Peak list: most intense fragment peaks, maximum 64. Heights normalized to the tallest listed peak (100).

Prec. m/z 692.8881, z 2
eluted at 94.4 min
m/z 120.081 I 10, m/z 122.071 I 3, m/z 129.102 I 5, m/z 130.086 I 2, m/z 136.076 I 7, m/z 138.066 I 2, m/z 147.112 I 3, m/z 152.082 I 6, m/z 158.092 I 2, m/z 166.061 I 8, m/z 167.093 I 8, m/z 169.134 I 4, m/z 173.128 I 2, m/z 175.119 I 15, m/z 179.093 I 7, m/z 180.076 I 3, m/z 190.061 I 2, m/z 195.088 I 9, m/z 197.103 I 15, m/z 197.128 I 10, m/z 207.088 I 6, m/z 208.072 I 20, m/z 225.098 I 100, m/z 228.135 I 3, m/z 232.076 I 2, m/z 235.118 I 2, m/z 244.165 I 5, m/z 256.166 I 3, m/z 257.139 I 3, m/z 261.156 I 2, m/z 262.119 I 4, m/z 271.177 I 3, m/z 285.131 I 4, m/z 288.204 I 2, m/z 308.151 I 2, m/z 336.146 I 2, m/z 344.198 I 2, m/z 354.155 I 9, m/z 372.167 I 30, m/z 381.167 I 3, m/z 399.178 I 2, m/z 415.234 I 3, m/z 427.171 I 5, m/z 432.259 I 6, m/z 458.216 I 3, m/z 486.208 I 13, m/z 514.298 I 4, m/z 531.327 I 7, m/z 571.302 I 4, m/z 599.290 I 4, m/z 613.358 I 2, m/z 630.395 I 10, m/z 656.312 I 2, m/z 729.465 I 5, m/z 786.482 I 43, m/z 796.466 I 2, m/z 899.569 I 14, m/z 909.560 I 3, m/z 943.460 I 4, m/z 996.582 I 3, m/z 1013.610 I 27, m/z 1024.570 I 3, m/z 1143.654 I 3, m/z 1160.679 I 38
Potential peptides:
* SHFNIGVVVGSLR [0.99]
Elemental formula: C62H101N19O17
Theoretical neutral mass: 1383.7623 Da
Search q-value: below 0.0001
From protein: Chromate reductase (NADPH-dependent FMN reductase) (chrR, B4F0I4)
Residues: 2-14
Taxon: Proteus mirabilis
Measured neutral mass: 1383.762 Da
Residues the ladder does not order: S1-H2, G10-S11
Peaks accounted for:
* 175.119 = y1
* 288.204 = y2
* 432.259 = y4
* 531.327 = y5
* 630.395 = y6
* 729.465 = y7
* 786.482 = y8
* 899.569 = y9
* 1013.610 = y10
* 1160.679 = y11
* 225.098 = b2
* 372.167 = b3
* 486.208 = b4
* 599.290 = b5
* 656.312 = b6
* 158.092 = y1-NH3
* 271.177 = y2-NH3
* 415.234 = y4-NH3
* 514.298 = y5-NH3
* 996.582 = y10-NH3
* 1143.654 = y11-NH3
* 207.088 = b2-H2O
* 354.155 = b3-H2O
* 197.103 = a2
* 458.216 = a4
* 571.302 = a5
* 228.135 = internal NI
* 256.166 = internal GVV
* 262.119 = internal FN
* 399.178 = internal HFN
* 120.081 = F immonium

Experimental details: Organisms in this study: Candida albicans and Proteus mirabilis HI4320. The sample: strain: HI4320; medium: KBM cell culture medium; treatment: none (unconditioned medium); time: 5 h. Peptides were produced with trypsin as the protease. Tandem mass spectra were obtained on Q Exactive HF.